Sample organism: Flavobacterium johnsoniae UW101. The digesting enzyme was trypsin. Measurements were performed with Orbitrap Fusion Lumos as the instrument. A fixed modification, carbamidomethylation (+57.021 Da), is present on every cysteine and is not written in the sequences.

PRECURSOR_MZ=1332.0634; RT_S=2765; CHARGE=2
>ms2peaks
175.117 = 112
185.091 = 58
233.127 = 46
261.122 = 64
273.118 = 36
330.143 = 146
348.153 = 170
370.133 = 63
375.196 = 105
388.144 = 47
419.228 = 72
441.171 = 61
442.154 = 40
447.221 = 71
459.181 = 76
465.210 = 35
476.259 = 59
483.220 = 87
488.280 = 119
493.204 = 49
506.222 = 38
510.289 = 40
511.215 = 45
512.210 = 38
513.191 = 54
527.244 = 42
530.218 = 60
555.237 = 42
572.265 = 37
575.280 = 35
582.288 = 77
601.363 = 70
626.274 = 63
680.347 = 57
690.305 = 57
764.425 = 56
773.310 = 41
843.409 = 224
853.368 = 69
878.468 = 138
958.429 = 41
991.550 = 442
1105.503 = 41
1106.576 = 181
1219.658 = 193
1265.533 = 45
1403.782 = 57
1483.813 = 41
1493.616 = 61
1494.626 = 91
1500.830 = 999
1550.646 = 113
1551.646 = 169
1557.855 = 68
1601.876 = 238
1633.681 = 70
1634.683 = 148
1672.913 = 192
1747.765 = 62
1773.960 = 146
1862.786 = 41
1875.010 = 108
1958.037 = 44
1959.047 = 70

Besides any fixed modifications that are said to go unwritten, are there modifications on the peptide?
Yes, namely oxidation on M9.

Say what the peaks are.
y1 +R 175.117, y4 +GPF 476.259, y6 +GF 680.347, y7 +Y 843.409, y8 +D 958.429, y9 +F 1105.503, y10 +C 1265.533, y12 +PM 1493.616, y13 +G 1550.646, b2 +YP 261.122, b3 +S 348.153, b4 +Y 511.215, b7 +VQD 853.368, y14-CH4SO 1633.681, b3-H2O 330.143, b4-H2O 493.204, b13-CH4SO 1494.626, a2 233.127, a4 483.220, internal PSYV 447.221, internal YVQD 506.222, internal PSYVQ 575.280, internal PSYVQD 690.305, y13 13C 1551.646

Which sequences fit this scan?
1) YPSYVQDIM(+15.99)GPMCFDYGFGPFR - high, 99%